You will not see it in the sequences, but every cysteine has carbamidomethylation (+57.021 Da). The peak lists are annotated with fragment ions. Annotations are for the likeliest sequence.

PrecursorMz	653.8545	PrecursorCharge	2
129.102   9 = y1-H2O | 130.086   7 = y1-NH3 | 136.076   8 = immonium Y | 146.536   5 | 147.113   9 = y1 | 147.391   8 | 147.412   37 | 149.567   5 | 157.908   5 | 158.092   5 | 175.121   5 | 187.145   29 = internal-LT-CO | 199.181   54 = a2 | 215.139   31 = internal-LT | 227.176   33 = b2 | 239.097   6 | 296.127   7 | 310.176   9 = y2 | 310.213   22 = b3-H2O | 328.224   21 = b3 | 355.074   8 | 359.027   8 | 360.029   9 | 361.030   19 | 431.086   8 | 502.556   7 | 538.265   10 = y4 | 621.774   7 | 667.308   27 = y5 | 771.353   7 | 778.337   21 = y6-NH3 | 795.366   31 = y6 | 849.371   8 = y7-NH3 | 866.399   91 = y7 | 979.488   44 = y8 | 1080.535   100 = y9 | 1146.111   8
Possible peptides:
  LLTLAQENNYK 0.99
Modified residues: none; Molecular formula: C58H95N15O19; Calculated monoisotopic mass: 1305.6929 Da; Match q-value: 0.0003; From protein: Rab3 GTPase-activating protein regulatory subunit (LOC113497141, A0A7E5VW34); Location: 635-645; Species: Trichoplusia ni; Order not fixed by the main ion series: none

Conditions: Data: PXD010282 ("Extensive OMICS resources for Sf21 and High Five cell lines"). Organisms in this study: Spodoptera frugiperda and Trichoplusia ni. Sample details: strain: High Five; material: cells; extract: tryptic peptides, high pH reversed-phase prefractionated; method: MaxQuant Andromeda peak list, HCD FTMS. Peptides were produced with trypsin as the protease. Peaks come from MaxQuant's processed lists, in which most multiply charged fragments are given as 1+.